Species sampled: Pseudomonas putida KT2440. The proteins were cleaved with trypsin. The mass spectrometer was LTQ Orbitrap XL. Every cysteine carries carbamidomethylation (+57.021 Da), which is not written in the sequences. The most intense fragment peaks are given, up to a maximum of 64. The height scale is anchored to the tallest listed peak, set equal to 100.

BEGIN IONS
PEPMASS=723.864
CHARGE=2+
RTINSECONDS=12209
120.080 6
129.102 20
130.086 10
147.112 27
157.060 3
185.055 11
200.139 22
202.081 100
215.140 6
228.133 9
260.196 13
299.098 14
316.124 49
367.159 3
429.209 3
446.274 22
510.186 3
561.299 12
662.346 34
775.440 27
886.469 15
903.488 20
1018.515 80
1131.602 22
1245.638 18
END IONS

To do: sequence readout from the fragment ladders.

The precursor's neutral mass is 1445.713 Da, given m/z 723.864 and charge 2+.

y-ion series, C-terminus onward, starting at 19.018 (water plus a proton):
y1 147.112: +128.094 = K
y2 260.196: +113.084 = L/I
y3 446.274: +186.078 = W
y4 561.299: +115.025 = D
y5 662.346: +101.047 = T
y6 775.440: +113.094 = L/I
y7 903.488: +128.048 = Q
y8 1018.515: +115.027 = D
y9 1131.602: +113.087 = L/I
y10 1245.638: +114.036 = N
What remains between the final y ion and the whole peptide (MH+)? 201.08 = possibly N + S

Here is the b series, read from the N-terminus and starting from a proton (1.007):
b2 202.081: +201.074 = possibly N + S
b3 316.124: +114.043 = N
b4 429.209: +113.085 = L/I

Sequence with mass gaps: (201.074 Da)NLDQLTDWLK. Any L could be I.

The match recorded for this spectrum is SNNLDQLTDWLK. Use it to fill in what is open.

201.074: SN, 201.075 by calculation
Whole peptide: calculated 1445.715 Da, measured 1445.713.

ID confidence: 0.99
Marked peaks: {"129.102": "y1-H2O", "130.086": "y1-NH3", "147.112": "y1", "185.055": "b2-NH3", "200.139": "internal NL-CO", "202.081": "b2", "215.140": "internal LT", "228.133": "internal NL", "260.196": "y2", "299.098": "b3-NH3", "316.124": "b3", "429.209": "b4", "446.274": "y3", "561.299": "y4", "662.346": "y5", "775.440": "y6", "886.469": "y7-NH3", "903.488": "y7", "1018.515": "y8", "1131.602": "y9", "1245.638": "y10"}